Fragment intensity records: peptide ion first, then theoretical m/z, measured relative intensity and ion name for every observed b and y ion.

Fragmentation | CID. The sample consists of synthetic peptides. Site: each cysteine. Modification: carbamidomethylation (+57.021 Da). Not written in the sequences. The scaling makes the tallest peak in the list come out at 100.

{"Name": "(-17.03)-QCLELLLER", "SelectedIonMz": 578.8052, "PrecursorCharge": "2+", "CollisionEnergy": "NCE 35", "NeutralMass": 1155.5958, "mz": [175.119, 272.070, 304.162, 322.211, 385.154, 386.732, 417.246, 443.274, 514.197, 523.289, 530.330, 627.281, 643.414, 740.365, 772.456, 853.449, 885.540, 982.491], "abundance": [7, 4, 39, 1, 14, 4, 100, 18, 38, 10, 54, 52, 35, 85, 10, 39, 2, 12], "label": ["y(1)", "b(2)", "y(2)", "y(5)^2+", "b(3)", "y(6)^2+", "y(3)", "y(7)^2+", "b(4)", "y(8)^2+", "y(4)", "b(5)", "y(5)", "b(6)", "y(6)", "b(7)", "y(7)", "b(8)"]}

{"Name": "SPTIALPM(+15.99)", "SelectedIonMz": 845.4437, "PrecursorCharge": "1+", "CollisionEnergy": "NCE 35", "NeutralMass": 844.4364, "mz": [263.106, 376.190, 399.224, 447.227, 470.261, 560.311, 583.345, 680.398], "abundance": [12, 7, 1, 4, 15, 1, 100, 4], "label": ["y(2)", "y(3)", "b(4)", "y(4)", "b(5)", "y(5)", "b(6)", "b(7)"]}

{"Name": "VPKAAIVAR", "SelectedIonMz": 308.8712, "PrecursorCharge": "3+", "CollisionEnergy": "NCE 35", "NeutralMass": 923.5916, "mz": [173.116, 175.119, 229.658, 234.152, 246.156, 290.694, 340.229, 345.224, 364.742, 413.269, 458.309, 467.298, 580.382, 600.383], "abundance": [8, 1, 4, 2, 17, 11, 6, 31, 6, 100, 2, 5, 4, 1], "label": ["y(3)^2+", "y(1)", "y(4)^2+", "b(5)^2+", "y(2)", "b(6)^2+", "b(7)^2+", "y(3)", "y(7)^2+", "y(8)^2+", "y(4)", "b(5)", "b(6)", "y(6)"]}

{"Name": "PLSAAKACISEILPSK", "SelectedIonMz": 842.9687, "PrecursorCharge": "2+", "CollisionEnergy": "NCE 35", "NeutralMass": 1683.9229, "mz": [298.176, 331.198, 369.213, 440.250, 444.282, 557.366, 559.300, 564.790, 568.345, 621.332, 623.347, 639.382, 658.866, 677.874, 686.408, 694.384, 726.400, 737.900, 769.916, 773.440, 794.442, 799.413, 886.524, 912.497, 999.529, 1046.555, 1117.592, 1128.572, 1241.656, 1245.687, 1316.724, 1354.740, 1387.761, 1474.793], "abundance": [5, 52, 5, 12, 16, 9, 1, 5, 15, 14, 4, 14, 1, 5, 5, 5, 3, 37, 5, 15, 7, 15, 8, 14, 4, 28, 60, 12, 27, 26, 12, 100, 4, 4], "label": ["b(3)", "y(3)", "b(4)", "b(5)", "y(4)", "y(5)", "y(10)^2+", "b(11)^2+", "b(6)", "b(12)^2+", "y(11)^2+", "b(7)", "y(12)^2+", "b(13)^2+", "y(6)", "y(13)^2+", "b(14)^2+", "y(14)^2+", "b(15)^2+", "y(7)", "y(15)^2+", "b(8)", "y(8)", "b(9)", "b(10)", "y(9)", "y(10)", "b(11)", "b(12)", "y(11)", "y(12)", "b(13)", "y(13)", "y(14)"]}

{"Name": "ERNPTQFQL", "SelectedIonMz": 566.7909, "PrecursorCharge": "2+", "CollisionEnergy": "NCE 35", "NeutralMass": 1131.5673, "mz": [260.160, 400.194, 407.229, 437.214, 501.244, 535.287, 598.294, 726.353, 733.388, 847.431, 873.421, 1001.480], "abundance": [1, 2, 6, 6, 100, 3, 2, 11, 2, 1, 9, 12], "label": ["y(2)", "b(3)", "y(3)", "b(7)^2+", "b(8)^2+", "y(4)", "b(5)", "b(6)", "y(6)", "y(7)", "b(7)", "b(8)"]}